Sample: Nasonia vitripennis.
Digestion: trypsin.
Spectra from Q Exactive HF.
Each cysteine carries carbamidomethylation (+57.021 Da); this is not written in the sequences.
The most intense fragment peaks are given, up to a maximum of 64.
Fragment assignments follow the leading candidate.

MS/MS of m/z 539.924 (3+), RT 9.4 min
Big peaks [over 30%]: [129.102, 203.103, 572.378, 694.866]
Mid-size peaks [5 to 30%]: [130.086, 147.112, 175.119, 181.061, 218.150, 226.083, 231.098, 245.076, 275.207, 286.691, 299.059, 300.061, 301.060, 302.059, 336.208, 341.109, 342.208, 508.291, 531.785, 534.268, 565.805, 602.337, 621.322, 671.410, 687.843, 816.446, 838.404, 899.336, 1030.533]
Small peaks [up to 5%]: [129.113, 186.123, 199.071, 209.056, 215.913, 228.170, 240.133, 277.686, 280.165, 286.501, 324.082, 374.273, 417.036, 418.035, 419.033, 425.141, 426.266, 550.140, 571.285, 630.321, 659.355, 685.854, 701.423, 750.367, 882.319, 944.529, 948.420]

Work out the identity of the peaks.
129.102 [y1-18], 130.086 [y1-17], 147.112 [y1], 226.083 [b2-18], 275.207 [y2], 277.686 [y5-18^2], 286.691 [y5^2], 341.109 [b3-18], 342.208 [y6-18^2], 374.273 [y3], 426.266 [internal PTVK], 508.291 [y9^2], 565.805 [y10^2], 572.378 [y5], 621.322 [y11-18^2], 630.321 [y11^2], 687.843 [y12^2], 701.423 [y6], 816.446 [y7], 899.336 [b8-18], 944.529 [y8]

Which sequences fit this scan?
1. ENDEDAKDEPTVKK 99%

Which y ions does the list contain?
y1, y2, y3, y5, y6, y7, y8, y9, y10, y11 and y12.

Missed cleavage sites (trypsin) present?
The enzyme failed to cut after K7 and K13, giving a count of 2.

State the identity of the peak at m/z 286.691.
The peak at m/z 286.691 belongs to y5^2, i.e. the last 5 residues (PTVKK), charge 2+.

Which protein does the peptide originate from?
Exosome RNA helicase MTR4 (100116475, A0A7M7G698), residues 30 to 43.